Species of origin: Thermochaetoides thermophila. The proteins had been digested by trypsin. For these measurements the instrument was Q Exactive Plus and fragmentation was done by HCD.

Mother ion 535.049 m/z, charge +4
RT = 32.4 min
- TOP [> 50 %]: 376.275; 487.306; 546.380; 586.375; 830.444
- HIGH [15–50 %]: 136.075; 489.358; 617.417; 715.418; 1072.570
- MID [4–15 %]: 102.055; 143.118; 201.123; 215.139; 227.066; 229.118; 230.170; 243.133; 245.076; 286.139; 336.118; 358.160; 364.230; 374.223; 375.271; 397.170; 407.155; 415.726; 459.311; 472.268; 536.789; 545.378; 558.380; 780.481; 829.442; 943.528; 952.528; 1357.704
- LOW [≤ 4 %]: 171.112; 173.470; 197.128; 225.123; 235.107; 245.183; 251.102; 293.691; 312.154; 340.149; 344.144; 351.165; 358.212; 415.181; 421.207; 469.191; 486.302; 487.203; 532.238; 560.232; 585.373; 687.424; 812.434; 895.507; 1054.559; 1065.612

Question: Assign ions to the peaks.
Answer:
- immonium E, 102.055
- immonium Y, 136.075
- int(IG-CO), 143.118
- int(IG), 171.112
- int(SL), 201.123
- int(IE-CO), 215.139
- int(IE-H2O), 225.123
- int(ED-H2O), 227.066
- int(VE), 229.118
- intact tag, 230.170
- int(YA), 235.107
- int(IE), 243.133
- int(ED), 245.076
- y2++, 245.183
- int(IGD), 286.139
- int(GDY), 336.118
- int(EDI-H2O), 340.149
- int(VED), 344.144
- int(EDI), 358.160
- b2, 374.223
- y1, 376.275
- int(GDYA), 407.155
- int(EIGD), 415.181
- a3, 459.311
- int(EDIE), 487.203
- b3, 487.306
- y2, 489.358
- y3, 546.380
- a4, 558.380
- b4, 586.375
- y4, 617.417
- a5, 687.424
- b5, 715.418
- y5, 780.481
- b6-H2O, 812.434
- b6, 830.444
- y6, 895.507
- b7, 943.528
- y7, 952.528
- b8-H2O, 1054.559
- y8, 1065.612
- b8, 1072.570
- b11, 1357.704

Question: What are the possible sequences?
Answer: [TMT6plex]-GSLVEDIEIGDYAGIK[TMT6plex] (99%)

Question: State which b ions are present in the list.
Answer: b2, b3, b4, b5, b6, b7, b8 and b11.

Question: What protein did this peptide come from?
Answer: alcohol dehydrogenase (CTHT_0004620, G0RXX4, Chaetomium thermophilum), residues 80 to 95.